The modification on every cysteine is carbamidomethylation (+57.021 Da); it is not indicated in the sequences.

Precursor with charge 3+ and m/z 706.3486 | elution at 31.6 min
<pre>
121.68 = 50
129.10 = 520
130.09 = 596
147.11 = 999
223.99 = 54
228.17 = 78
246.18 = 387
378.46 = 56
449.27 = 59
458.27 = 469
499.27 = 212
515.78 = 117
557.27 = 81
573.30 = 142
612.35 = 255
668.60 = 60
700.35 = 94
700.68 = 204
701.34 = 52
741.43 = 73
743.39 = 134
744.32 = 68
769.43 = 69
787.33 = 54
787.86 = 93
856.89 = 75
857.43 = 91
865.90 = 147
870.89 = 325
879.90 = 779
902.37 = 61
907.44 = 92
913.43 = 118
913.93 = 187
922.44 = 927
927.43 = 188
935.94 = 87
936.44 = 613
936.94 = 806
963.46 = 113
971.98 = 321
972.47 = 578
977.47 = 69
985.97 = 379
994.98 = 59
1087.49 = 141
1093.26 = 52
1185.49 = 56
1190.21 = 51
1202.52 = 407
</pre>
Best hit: RVNELMNN(deam)DDERSPSIVK - 98%
Elemental formula: C86H145N27O33S
Theoretical neutral mass: 2116.0219 Da
Mass error: +1.0 ppm
Share of listed intensity explained: 87%
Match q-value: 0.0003
From protein: Kinesin-like protein KIF20B isoform X1 (LOC113499871, A0A7E5W7P1)
Location: 1098-1115
Protein's organism: Trichoplusia ni
Neutral mass: 2116.024 Da
Peak identities: y1 147.11; y2 246.18; y8++ 458.27; y9++ 515.78; y10++ 573.30; b4 499.27; b5 612.35; b6 743.39; b7 857.43; b9 1087.49; b10 1202.52; b13++ 787.86; b15++ 879.90; b16++ 936.44; b17++ 985.97; y1-H2O 129.10; y1-NH3 130.09; y2-H2O 228.17; y8-H2O++ 449.27; y15-NH3++ 865.90; y16-H2O++ 922.44; y17-H2O++ 971.98; b10-NH3 1185.49; b15-H2O++ 870.89; b16-H2O++ 927.43; b17-NH3++ 977.47; p-H2O+++ 700.35; p-NH3+++ 700.68; b16++ iso1 936.94; y17-H2O++ iso1 972.47

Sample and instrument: Sample organism: Trichoplusia ni. Recorded for this sample: strain: High Five cells; material: purified recombinant human UBR4/KCMF1/CALM1 complex with copurified insect proteins; extract: HisTrap affinity and size-exclusion purification. Enzyme used for proteolysis: trypsin. Instrument used: Orbitrap Exploris 480. Fragmentation used: HCD.